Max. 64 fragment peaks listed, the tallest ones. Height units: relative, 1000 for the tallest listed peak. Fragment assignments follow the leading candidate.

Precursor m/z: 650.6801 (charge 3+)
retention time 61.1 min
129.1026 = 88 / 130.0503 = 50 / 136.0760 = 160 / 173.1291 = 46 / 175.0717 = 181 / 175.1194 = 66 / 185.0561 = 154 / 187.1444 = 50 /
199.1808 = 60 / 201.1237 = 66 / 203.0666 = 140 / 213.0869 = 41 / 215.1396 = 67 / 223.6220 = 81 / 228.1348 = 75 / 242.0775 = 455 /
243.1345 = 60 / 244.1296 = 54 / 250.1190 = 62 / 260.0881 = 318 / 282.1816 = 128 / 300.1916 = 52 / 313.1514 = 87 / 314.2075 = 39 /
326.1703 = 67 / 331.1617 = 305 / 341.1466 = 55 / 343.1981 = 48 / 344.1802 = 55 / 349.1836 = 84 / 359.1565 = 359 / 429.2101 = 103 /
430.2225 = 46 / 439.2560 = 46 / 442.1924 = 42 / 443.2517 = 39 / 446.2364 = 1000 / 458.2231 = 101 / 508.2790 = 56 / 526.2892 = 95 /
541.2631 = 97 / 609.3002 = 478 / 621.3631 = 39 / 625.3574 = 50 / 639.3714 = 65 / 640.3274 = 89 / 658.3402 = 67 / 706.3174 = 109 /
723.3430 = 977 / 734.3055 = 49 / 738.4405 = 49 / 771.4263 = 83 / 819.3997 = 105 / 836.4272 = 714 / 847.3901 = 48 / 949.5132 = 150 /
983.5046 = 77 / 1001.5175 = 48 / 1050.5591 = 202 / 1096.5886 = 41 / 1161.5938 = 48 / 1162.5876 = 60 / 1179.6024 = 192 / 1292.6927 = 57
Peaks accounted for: {"y1": 175.12, "y3": 349.18, "y4": 446.24, "y4^2": 223.62, "y5": 609.30, "y6": 723.34, "y7": 836.43, "y8": 949.51, "y9": 1050.56, "y10": 1179.60, "y11": 1292.69, "b2": 203.07, "b3": 260.09, "b4": 359.16, "b5": 458.22, "b7": 658.34, "b8": 771.43, "b10": 1001.52, "y4-NH3": 429.21, "y6-NH3": 706.32, "y7-NH3": 819.40, "y10-H2O": 1161.59, "b2-H2O": 185.06, "b3-H2O": 242.08, "b4-H2O": 341.15, "b7-H2O": 640.33, "b10-H2O": 983.50, "b11-H2O": 1096.59, "a2": 175.07, "a4": 331.16, "int. SL-CO": 173.13, "int. TL-CO": 187.14, "int. SL": 201.12, "int. TL": 215.14, "int. LN": 228.13, "int. IE": 243.13, "int. SGV": 244.13, "int. VSL-H2O": 282.18, "int. VSL": 300.19, "int. SLI": 314.21, "int. IET-H2O": 326.17, "int. SGVV": 343.20, "int. IET": 344.18, "int. SLIE": 443.25, "imm Y": 136.08, "y10-H2O M+1": 1162.59}
Hits:
* DSGVVSLIETLLNYPSSR - firm
Modified residues: none
Formula: C85H140N22O30
Calculated mass: 1949.0106 Da
Precursor error: +4.0 ppm
Cleavages seen: 14 of 17
Measured neutral mass: 1949.018 Da

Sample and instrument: The sample material stems from Homo sapiens. Protease: trypsin. How were the ions fragmented? By HCD.